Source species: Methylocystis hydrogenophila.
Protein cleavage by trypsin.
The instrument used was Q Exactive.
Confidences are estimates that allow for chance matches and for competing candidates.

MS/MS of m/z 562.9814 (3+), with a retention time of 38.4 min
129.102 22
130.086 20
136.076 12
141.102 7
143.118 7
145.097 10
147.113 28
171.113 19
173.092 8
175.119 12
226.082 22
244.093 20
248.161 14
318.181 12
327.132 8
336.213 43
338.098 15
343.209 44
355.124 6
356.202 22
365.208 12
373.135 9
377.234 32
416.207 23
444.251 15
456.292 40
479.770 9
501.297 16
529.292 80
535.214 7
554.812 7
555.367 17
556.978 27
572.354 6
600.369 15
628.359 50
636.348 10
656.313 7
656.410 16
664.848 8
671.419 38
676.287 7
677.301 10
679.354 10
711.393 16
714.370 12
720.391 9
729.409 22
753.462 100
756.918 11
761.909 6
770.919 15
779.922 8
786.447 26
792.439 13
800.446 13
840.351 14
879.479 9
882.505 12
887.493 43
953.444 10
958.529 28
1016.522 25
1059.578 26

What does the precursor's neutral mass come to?
1685.922 Da, i.e. (m/z − 1.00728) × 3.

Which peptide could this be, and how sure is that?
RMGAIVTATDVRPATK (99%)

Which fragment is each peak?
{"129.10": "y1-H2O", "130.09": "y1-NH3", "145.10": "internal TA-CO", "147.11": "y1", "173.09": "internal TA", "248.16": "y2", "336.21": "y6++", "356.20": "b7-H2O++", "365.21": "b7++", "416.21": "b4", "444.25": "y8++", "479.77": "y9++", "501.30": "a5", "529.29": "b5", "556.98": "parent-H2O+++", "572.35": "y5", "600.37": "a6", "628.36": "b6", "636.35": "b12++", "671.42": "y6", "711.39": "b7-H2O", "720.39": "b14++", "729.41": "b7", "756.92": "y15-H2O++", "761.91": "b15-H2O++", "770.92": "b15++", "786.45": "y7", "800.45": "b8", "887.49": "y8", "958.53": "y9", "1016.52": "b10", "1059.58": "y10"}
Probably mixed in: ENEPTVLPAR [z=2] - y1 175.12, b2 244.09, y3 343.21, b3 373.14, y4 456.29, y6 656.41, y7 753.46, y8 882.51